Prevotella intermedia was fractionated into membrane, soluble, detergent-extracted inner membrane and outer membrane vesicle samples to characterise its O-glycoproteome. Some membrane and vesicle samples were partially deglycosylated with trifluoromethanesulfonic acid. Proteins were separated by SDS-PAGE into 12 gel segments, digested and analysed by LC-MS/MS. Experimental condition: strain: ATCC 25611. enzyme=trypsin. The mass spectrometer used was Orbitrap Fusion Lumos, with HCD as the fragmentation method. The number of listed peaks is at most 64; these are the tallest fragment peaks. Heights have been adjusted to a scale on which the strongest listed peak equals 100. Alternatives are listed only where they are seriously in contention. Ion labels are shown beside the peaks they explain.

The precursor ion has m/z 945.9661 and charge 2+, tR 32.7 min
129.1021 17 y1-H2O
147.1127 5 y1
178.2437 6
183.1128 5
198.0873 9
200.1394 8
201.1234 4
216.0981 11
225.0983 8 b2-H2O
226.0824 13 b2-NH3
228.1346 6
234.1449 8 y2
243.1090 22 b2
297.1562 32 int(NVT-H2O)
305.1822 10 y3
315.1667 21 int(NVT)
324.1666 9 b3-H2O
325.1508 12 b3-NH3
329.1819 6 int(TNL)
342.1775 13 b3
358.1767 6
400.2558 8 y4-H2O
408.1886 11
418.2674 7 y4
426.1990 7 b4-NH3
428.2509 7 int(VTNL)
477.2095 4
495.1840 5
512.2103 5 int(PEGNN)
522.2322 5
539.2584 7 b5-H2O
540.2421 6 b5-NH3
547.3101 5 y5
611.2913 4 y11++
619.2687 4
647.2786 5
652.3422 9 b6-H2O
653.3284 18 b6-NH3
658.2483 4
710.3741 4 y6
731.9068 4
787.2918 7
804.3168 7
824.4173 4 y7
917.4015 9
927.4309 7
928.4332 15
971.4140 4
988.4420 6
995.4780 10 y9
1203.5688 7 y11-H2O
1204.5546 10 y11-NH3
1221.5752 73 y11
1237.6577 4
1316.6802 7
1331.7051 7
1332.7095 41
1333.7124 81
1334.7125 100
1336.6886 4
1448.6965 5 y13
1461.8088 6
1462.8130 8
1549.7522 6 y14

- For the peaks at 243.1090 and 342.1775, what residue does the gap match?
  Between the peaks lies a gap of 99.0685, matching valine (V), for which the residue mass is 99.0684.

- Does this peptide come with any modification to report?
  No, none.

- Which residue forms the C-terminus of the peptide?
  K, that is, lysine.

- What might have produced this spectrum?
  QNVTNLPEGNNYELASK
Assignment confidence: 99%

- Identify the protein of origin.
  transketolase (CTM62_02205, A0A2D3L546), residues 530 to 546 (shared; other genes: 4).

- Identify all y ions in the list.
  y1, y2, y3, y4, y5, y6, y7, y9, y11, y13 and y14.